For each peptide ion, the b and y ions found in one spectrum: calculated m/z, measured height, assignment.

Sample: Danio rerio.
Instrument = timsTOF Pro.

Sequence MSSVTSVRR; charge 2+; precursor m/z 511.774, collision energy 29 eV
```text
306.112 28 b3,
331.220 22 y2,
430.288 45 y3,
506.228 36 b5,
517.320 28 y4,
618.368 100 y5,
717.437 32 y6,
804.469 25 y7,
848.429 35 b8,
891.501 45 y8
```

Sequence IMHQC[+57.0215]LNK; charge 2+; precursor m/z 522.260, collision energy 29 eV
```text
261.156 42 y2,
374.240 30 y3,
382.191 22 b3,
510.249 74 b4,
534.270 67 y4,
662.329 100 y5,
670.280 83 b5,
783.364 39 b6,
799.388 38 y6,
897.407 19 b7,
930.428 42 y7
```

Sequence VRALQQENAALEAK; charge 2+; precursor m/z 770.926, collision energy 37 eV
```text
218.150 23 y2,
347.193 94 y3,
440.298 62 b4,
460.277 100 y4,
531.314 40 y5,
568.357 63 b5,
602.351 45 y6,
696.415 35 b6,
825.458 46 b7,
845.436 59 y8,
939.501 69 b8,
973.495 32 y9,
1010.538 14 b9,
1081.575 51 b10,
1101.553 13 y10,
1194.659 24 b11,
1285.675 35 y12,
1323.702 24 b12
```

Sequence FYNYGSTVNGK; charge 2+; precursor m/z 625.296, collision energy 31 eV
```text
311.139 78 b2,
318.177 73 y3,
417.246 60 y4,
425.182 95 b3,
518.293 100 y5,
588.245 67 b4,
605.325 19 y6,
662.347 100 y7,
825.410 65 y8,
833.346 14 b7,
939.453 36 y9,
1102.516 14 y10
```

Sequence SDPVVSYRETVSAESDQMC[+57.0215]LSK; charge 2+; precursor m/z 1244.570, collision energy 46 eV
```text
347.229 37 y3,
399.187 40 b4,
498.256 63 b5,
507.260 100 y4,
585.288 11 b6,
638.300 63 y5,
748.351 52 b7,
766.359 53 y6,
904.452 10 b8,
968.418 25 y8,
1255.529 42 y11
```

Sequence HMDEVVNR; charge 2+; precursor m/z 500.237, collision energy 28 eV
```text
269.107 100 b2,
289.162 29 y2,
384.134 50 b3,
388.230 36 y3,
487.299 39 y4,
513.176 77 b4,
612.245 36 b5,
616.341 58 y5,
711.313 10 b6,
731.368 91 y6,
825.356 34 b7,
862.409 50 y7
```

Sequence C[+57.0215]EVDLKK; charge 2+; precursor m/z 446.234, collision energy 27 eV
```text
275.208 100 y2,
290.081 72 b2,
388.292 75 y3,
389.149 16 b3,
503.319 58 y4,
504.176 31 b4,
602.387 66 y5,
617.260 43 b5,
731.430 37 y6,
745.355 23 b6
```

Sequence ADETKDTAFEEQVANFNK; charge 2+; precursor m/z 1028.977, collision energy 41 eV
```text
316.114 17 b3,
408.224 75 y3,
417.162 66 b4,
522.267 100 y4,
545.257 20 b5,
593.304 52 y5,
660.284 40 b6,
692.373 91 y6,
761.331 71 b7,
820.431 14 y7,
832.368 45 b8,
979.437 31 b9,
1078.516 54 y9,
1108.479 15 b10,
1225.585 17 y10,
1237.522 35 b11,
1296.622 14 y11,
1649.729 32 b15
```

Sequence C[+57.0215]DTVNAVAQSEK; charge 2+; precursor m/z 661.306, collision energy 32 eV
```text
276.065 44 b2,
276.155 14 y2,
363.187 42 y3,
377.113 100 b3,
476.181 59 b4,
491.246 43 y4,
562.283 94 y5,
590.224 50 b5,
661.261 36 b6,
661.352 86 y6,
732.389 40 y7,
760.329 20 b7,
831.367 17 b8,
846.432 84 y8,
945.500 43 y9,
1046.548 17 y10,
1161.575 6 y11
```

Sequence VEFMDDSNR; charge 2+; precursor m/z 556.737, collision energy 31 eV
```text
229.118 12 b2,
289.162 3 y2,
376.187 15 b3,
376.194 84 y3,
491.221 32 y4,
606.248 35 y5,
622.254 8 b5,
737.281 52 b6,
737.288 100 y6,
884.357 64 y7,
1013.399 5 y8
```

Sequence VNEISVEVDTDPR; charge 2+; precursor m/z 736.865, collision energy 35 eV
```text
214.119 13 b2,
272.172 15 y2,
343.161 62 b3,
387.199 18 y3,
456.245 30 b4,
488.246 54 y4,
543.277 38 b5,
603.273 46 y5,
642.346 14 b6,
702.342 98 y6,
771.388 8 b7,
831.384 100 y7,
870.457 7 b8,
930.453 54 y8,
1017.485 70 y9,
1130.569 9 y10,
1259.611 20 y11
```

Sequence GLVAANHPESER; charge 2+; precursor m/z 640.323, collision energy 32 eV
```text
270.181 8 b3,
341.218 33 b4,
391.194 11 y3,
412.255 15 b5,
520.236 23 y4,
526.298 4 b6,
617.289 100 y5,
663.357 43 b7,
754.348 40 y6,
760.410 10 b8,
868.391 37 y7,
889.453 23 b9,
939.428 43 y8,
976.485 9 b10,
1010.465 52 y9,
1109.533 7 y10
```

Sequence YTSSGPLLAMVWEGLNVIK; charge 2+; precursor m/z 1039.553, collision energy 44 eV
```text
260.197 33 y2,
265.118 22 b2,
352.150 34 b3,
359.265 41 y3,
439.182 14 b4,
473.308 81 y4,
496.204 52 b5,
586.392 15 y5,
593.257 16 b6,
643.414 47 y6,
706.341 70 b7,
772.456 55 y7,
819.425 100 b8,
890.462 72 b9,
958.536 83 y8,
1021.502 34 b10,
1057.604 50 y9,
1120.571 18 b11,
1188.645 31 y10,
1259.682 50 y11,
1306.650 34 b12,
1372.766 32 y12
```